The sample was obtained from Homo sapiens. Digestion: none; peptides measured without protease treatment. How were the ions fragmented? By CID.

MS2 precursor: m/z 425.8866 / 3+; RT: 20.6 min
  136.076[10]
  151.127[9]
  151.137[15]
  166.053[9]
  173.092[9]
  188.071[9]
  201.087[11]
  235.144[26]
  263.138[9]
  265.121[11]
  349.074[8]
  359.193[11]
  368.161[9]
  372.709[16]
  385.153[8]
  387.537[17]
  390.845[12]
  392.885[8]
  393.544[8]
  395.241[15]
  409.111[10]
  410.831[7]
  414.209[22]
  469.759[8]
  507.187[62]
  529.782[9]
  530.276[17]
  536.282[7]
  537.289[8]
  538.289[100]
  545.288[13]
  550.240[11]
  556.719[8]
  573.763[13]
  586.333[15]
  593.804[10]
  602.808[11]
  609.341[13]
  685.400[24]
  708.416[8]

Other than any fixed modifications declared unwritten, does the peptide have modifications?
None.

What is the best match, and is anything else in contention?
AEHNSKIKYW
Conf.: secure, 99%
Also possible: none found

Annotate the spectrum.
- y8++, 538.289
- y4, 609.341
- y9++, 602.808
- y8+++, 359.193
- b2, 201.087
- y9-H2O++, 593.804
- imm. Y, 136.076
- a2, 173.092
- y2, 368.161
- y7++, 469.759
- b9++, 536.282